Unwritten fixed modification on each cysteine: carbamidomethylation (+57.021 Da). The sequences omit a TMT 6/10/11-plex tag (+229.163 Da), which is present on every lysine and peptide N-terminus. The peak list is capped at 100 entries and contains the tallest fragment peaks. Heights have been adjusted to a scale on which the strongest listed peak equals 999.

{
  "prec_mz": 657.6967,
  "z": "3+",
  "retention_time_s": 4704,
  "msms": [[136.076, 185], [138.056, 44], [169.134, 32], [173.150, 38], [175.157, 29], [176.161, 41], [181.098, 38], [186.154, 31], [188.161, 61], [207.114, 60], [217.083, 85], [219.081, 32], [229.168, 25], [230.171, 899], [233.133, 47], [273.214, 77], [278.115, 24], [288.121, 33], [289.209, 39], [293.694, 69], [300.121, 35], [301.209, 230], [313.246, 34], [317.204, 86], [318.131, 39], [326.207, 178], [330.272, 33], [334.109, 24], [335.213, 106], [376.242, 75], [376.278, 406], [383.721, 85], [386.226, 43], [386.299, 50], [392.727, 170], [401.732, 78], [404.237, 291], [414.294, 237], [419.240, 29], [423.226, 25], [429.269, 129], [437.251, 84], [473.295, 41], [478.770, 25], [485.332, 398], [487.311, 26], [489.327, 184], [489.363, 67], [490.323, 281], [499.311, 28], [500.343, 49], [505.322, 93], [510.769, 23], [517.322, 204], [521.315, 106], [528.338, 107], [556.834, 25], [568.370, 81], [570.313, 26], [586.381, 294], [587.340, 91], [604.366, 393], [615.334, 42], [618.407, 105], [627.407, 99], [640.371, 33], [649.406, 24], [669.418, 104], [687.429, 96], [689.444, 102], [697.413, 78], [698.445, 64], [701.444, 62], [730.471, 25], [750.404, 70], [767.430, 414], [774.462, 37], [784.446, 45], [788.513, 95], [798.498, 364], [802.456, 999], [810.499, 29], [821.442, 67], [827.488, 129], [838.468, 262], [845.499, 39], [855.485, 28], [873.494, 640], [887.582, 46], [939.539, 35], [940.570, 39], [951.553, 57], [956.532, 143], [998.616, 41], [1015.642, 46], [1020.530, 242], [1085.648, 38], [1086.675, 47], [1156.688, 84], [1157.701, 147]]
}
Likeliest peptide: AIATTDAM[+15.9949]IAYNNK, 99%
Modifications: oxidation on M8; Molecular formula: C80[13C]8H145N19[15N]2O27S; Monoisotopic mass: 1970.0549 Da; Explained intensity: 60%; Bond coverage: 13 of 13; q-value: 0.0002; Protein: [methyl-Co(III) glycine betaine-specific corrinoid protein]--tetrahydrofolate methyltransferase (mtgA, Q24SP6); Neutral mass: 1970.068 Da; Order not fixed by the main ion series: none
Marked peaks: 136.076 (imm. Y), 217.083 (int(TD)), 219.081 (int(AM[+15.9949])), 230.171 (tag ion), 273.214 (a1+), 278.115 (int(YN)), 288.121 (int(TDA)), 300.121 (int(TTD-H2O)), 301.209 (b1+), 318.131 (int(TTD)), 334.109 (int(DAM[+15.9949])), 376.278 (y1+), 386.299 (a2+), 414.294 (b2+), 473.295 (y2-NH3+), 485.332 (b3+), 490.323 (y2+), 568.370 (b4-H2O+), 586.381 (b4+), 587.340 (y3-NH3+), 604.366 (y3+), 669.418 (b5-H2O+), 687.429 (b5+), 750.404 (y4-NH3+), 767.430 (y4+), 774.462 (a6+), 784.446 (b6-H2O+), 802.456 (b6+), 821.442 (y5-NH3+), 838.468 (y5+), 845.499 (a7+), 855.485 (b7-H2O+), 873.494 (b7+), 951.553 (y6+), 956.532 (b8-CH4SO+), 1020.530 (b8+)
Probably co-isolated: AQVVAEIK [z=2] - 429.269 (b2+), 489.363 (y2+), 528.338 (b3+), 618.407 (y3+), 627.407 (b4+), 689.444 (y4+), 698.445 (b5+), 788.513 (y5+), 827.488 (b6+), 887.582 (y6+), 940.570 (b7+), 1015.642 (y7+)

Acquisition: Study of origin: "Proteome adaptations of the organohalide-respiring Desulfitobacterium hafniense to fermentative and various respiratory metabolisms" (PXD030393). The sample was obtained from Desulfitobacterium hafniense DCB-2. Sample details: strain: DCB-2; material: cells; extract: OFF-Gel peptide fraction; fraction: 07. Proteolysis: trypsin. The instrument in this experiment was Orbitrap Fusion Lumos; ions were fragmented by HCD.